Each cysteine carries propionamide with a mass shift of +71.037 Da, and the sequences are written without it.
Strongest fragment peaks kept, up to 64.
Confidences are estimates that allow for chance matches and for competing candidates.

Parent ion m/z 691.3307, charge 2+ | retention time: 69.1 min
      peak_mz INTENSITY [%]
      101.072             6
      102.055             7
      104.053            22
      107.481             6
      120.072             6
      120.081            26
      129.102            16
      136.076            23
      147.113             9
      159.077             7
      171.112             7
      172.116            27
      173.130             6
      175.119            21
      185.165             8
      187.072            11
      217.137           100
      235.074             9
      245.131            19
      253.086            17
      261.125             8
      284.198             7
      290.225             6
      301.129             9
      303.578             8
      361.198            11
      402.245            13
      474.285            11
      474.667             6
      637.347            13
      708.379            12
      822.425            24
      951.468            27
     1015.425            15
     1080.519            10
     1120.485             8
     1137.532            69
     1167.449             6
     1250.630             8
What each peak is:
217.14  a2
1137.53  y9
951.47  y7
822.43  y6
136.08  immonium Y
104.05  immonium M
175.12  y1
245.13  b2
637.35  y4
708.38  y5
187.07  GE internal
474.29  y3
361.20  y2
1080.52  y8
1250.63  y10
171.11  LG internal
159.08  GE-CO internal
102.06  immonium E
Best hit: MLGEENAYLWR, probability 99%
Theoretical neutral mass: 1380.6496 Da; Mass error: -2.0 ppm; Share of listed intensity explained: 64%; Backbone bonds with an ion: 10 of 10; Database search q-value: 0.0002; Termini: one end was not made by the enzyme; Order taken from the database: none

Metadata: Organism: Bos taurus. The proteins had been digested by trypsin. Acquisition instrument: Q Exactive HF.